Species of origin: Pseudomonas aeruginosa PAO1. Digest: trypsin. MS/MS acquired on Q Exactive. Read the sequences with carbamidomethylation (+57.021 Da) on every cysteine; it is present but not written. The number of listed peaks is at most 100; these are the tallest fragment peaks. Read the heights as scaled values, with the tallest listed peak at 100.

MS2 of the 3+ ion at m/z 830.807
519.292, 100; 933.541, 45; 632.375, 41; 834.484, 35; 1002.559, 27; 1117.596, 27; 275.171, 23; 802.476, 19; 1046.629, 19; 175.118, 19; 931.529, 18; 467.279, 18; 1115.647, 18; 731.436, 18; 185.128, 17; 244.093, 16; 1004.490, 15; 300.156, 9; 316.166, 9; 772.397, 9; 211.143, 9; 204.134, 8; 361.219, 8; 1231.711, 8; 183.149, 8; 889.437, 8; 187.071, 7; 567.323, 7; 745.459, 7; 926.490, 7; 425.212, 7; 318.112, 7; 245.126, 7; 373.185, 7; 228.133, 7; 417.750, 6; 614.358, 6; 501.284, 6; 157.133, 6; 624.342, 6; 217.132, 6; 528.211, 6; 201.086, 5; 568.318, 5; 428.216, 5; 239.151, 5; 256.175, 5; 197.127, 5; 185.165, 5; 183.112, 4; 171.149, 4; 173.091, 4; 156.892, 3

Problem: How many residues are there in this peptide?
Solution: Length: 26 residues.

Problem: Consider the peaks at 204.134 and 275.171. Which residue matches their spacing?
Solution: Delta = 71.037; match: alanine (A) (residue mass 71.037).

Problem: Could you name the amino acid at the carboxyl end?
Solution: Residue: lysine (K).

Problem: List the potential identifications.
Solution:
1. VRPVDGPLVIGGSGALAEAVLPFAGK - 99%

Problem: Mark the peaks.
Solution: 157.13 is internal-AL-CO, 173.09 is internal-AE-CO, 183.15 is internal-PL-CO, 185.13 is internal-AL, 197.13 is internal-PV, 201.09 is internal-AE, 204.13 is y2, 211.14 is internal-PL, 217.13 is internal-PF-CO, 228.13 is internal-IGG, 239.15 is b2-NH3, 245.13 is internal-PF, 256.18 is b2, 275.17 is y3, 300.16 is internal-EAV, 316.17 is internal-PFA, 373.19 is internal-PFAG, 417.75 is b8(2+), 467.28 is b9(2+), 519.29 is y5, 567.32 is b5, 624.34 is b6, 632.38 is y6, 731.44 is y7, 802.48 is y8, 834.48 is b8, 931.53 is y9, 933.54 is b9, 1002.56 is y10, 1046.63 is b10, 1115.65 is y11

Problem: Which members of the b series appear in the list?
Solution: b2, b5, b6, b8, b9 and b10.

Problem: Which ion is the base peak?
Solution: The peak at m/z 519.292 belongs to y5, i.e. the last 5 residues (PFAGK), charge 1+.

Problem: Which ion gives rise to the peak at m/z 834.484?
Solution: m/z 834.484 = b8; the first 8 residues (VRPVDGPL), charge 1+.

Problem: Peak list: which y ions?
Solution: y2, y3, y5, y6, y7, y8, y9, y10 and y11.